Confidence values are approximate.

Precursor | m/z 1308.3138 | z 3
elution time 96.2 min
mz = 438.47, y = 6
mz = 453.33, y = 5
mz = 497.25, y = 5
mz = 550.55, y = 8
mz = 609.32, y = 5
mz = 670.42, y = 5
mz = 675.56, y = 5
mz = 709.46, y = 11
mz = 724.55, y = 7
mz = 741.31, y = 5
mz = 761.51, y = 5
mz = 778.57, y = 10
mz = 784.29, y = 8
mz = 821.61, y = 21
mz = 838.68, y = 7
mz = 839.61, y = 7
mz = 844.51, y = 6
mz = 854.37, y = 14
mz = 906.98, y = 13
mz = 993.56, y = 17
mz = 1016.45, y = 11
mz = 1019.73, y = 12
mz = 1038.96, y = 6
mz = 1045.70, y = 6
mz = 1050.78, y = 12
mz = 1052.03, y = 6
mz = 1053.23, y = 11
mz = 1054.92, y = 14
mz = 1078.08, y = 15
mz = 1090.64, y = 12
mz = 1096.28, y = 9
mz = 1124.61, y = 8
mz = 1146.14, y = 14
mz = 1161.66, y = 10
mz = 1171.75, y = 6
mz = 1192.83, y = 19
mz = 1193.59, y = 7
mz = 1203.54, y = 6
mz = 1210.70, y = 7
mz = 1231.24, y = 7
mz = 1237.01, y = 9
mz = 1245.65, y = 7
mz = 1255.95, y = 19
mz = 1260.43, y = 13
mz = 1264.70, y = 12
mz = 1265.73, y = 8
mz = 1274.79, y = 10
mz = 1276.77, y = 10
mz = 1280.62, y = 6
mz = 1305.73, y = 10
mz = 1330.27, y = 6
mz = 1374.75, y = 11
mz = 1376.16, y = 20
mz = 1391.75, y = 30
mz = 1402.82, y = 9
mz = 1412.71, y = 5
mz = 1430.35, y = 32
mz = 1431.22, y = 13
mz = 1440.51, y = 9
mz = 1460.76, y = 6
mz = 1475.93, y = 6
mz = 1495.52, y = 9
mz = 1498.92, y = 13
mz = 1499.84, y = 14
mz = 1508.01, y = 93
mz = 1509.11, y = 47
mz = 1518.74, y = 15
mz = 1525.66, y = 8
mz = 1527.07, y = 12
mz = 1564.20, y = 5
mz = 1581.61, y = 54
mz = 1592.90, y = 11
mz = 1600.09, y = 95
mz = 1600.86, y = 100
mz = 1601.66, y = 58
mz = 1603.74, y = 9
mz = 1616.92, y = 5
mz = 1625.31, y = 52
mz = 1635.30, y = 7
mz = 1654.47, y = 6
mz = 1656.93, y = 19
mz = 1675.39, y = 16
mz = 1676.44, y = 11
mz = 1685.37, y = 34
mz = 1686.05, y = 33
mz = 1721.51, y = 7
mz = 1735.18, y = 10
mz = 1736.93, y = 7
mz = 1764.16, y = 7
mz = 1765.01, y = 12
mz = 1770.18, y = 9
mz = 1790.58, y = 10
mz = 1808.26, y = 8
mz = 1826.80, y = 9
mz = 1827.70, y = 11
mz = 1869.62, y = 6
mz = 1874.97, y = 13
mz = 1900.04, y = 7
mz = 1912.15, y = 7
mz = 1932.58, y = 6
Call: VVAQGVGIPEDSIFTM[Oxidation]ADRGEC[Carbamidomethyl]VPGEQ[Deamidated]EPEPILIPR
Conf.: 0.45
Alternative assignments: VVAQGVGIPEDSIFTM[Oxidation]ADRGEC[Carbamidomethyl]VPGEQEPEPILIPR[Deamidated] (confidence 0.35)
Same sequence; the site is what is uncertain.
Observed mass: 3921.920 Da
Peak labels (top candidate): 1600.09 y(28)^2, 1685.37 y(30)^2, 821.61 b(9), 1656.93 b(31)^2 or y(29)^2, 1255.95 y(22)^2, 1192.83 y(10), 1874.97 b(35)^2, 1735.18 y(31)^2, 1495.52 b(28)^2, 1826.80 b(34)^2, 1770.18 b(33)^2, 1124.61 a(12), 724.55 b(8), 1045.70 y(9)-H2O, 1038.96 y(18)^2, 1475.93 y(13), 1412.71 b(14)

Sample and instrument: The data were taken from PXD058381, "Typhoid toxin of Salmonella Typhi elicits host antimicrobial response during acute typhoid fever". In terms of species, the sample is from Homo sapiens. Plasma proteomics of human participants challenged with wild-type toxigenic or toxin-negative Salmonella Typhi, compared with uninfected baseline samples. The study asks which host proteins are released in response to typhoid toxin during bacteraemia. Protease for the digest: trypsin. Precursors were fragmented using CID; instrument: LTQ Orbitrap Elite. Fragments were measured at unit resolution, so match them within 0.5 m/z.